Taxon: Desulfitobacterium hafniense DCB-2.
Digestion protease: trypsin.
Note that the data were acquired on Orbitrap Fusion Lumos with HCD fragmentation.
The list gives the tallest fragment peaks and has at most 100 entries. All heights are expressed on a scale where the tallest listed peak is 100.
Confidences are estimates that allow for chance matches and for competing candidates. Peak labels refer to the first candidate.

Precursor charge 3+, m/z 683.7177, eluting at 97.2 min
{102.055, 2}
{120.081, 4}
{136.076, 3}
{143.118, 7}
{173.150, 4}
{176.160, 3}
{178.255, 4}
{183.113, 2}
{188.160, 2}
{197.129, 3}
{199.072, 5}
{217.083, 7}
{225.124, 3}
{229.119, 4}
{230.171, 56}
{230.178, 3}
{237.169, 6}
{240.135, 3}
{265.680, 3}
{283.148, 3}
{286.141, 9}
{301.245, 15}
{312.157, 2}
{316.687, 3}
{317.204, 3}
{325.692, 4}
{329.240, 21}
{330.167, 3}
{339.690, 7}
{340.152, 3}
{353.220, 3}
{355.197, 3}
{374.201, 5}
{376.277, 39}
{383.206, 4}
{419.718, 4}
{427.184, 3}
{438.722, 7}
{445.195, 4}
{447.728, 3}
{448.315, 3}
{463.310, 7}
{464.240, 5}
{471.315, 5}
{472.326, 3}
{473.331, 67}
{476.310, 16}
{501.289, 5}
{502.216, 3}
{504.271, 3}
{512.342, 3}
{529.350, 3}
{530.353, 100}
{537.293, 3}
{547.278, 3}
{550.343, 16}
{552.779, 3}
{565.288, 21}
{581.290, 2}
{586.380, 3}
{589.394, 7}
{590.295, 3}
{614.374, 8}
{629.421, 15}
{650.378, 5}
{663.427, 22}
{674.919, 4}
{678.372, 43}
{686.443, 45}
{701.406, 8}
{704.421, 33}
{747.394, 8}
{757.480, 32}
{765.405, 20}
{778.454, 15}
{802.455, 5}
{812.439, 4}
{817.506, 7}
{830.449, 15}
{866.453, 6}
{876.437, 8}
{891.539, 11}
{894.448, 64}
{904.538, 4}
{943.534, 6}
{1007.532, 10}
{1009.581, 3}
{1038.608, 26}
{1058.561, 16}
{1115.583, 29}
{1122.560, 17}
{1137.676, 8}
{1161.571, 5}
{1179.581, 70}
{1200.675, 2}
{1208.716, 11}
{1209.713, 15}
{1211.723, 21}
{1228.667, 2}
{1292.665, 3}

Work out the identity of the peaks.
{"376.277": "y(1) +K(+229.16)", "473.331": "y(2) +P", "237.169": "y(2)(2+)", "530.353": "y(3) +G", "265.680": "y(3)(2+)", "629.421": "y(4) +V", "686.443": "y(5) +G", "757.480": "y(6) +A", "317.204": "b(1) +(+229.16)-S", "464.240": "b(2) +M(+15.99)", "565.288": "b(3) +T", "678.372": "b(4) +L", "765.405": "b(5) +S", "894.448": "b(6) +E", "1007.532": "b(7) +L", "1122.560": "b(8) +D", "1179.581": "b(9) +G", "1292.665": "b(10) +I", "512.342": "y(3)-H2O", "501.289": "b(3)-CH4SO", "547.278": "b(3)-H2O", "614.374": "b(4)-CH4SO", "701.406": "b(5)-CH4SO", "747.394": "b(5)-H2O", "830.449": "b(6)-CH4SO", "876.437": "b(6)-H2O", "943.534": "b(7)-CH4SO", "1058.561": "b(8)-CH4SO", "1115.583": "b(9)-CH4SO", "1161.571": "b(9)-H2O", "1228.667": "b(10)-CH4SO", "537.293": "a(3)", "650.378": "a(4)", "866.453": "a(6)", "199.072": "int SE-H2O", "217.083": "int SE", "229.119": "int LD", "286.141": "int LDG", "312.157": "int LSE-H2O", "330.167": "int LSE", "445.195": "int SELD", "102.055": "imm E", "230.171": "intact tag"}

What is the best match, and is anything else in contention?
(+229.16)-SM(+15.99)TLSELDGIAGVGPK(+229.16) - 0.99

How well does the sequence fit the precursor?
The error is +4.1 ppm relative to the theoretical m/z of 683.7149.